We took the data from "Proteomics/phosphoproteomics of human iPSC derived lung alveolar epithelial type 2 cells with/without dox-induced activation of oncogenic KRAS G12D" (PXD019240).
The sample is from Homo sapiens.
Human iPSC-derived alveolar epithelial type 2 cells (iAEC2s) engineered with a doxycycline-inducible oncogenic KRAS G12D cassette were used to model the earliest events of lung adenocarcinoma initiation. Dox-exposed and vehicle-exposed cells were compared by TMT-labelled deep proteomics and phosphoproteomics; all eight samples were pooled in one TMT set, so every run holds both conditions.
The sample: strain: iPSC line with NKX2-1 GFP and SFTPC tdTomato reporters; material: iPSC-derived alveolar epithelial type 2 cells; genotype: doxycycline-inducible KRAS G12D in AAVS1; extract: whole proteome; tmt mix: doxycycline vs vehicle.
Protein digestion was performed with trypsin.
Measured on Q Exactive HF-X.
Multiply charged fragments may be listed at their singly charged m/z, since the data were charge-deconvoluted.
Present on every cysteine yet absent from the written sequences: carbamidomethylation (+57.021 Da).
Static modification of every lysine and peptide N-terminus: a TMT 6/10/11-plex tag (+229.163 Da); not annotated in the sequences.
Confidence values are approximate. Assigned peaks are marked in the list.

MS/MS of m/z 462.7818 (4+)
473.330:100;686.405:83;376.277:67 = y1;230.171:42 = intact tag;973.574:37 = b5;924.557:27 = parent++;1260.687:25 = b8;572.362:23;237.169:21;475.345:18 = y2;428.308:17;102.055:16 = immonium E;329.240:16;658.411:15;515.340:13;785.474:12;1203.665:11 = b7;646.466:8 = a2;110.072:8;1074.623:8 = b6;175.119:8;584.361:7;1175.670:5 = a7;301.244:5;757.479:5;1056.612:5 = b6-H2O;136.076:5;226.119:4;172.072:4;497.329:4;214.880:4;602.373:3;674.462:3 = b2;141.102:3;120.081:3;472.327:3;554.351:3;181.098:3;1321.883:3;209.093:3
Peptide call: KSPSDTEGLVK
P(correct): 0.99
PTMs: only the fixed ones | Elemental formula: C73[13C]12H145N16[15N]3O25 | Error: +0.4 ppm | Bonds covered: 7 of 10 | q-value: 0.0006 | Organism: Homo sapiens | Measured neutral mass: 1847.098 Da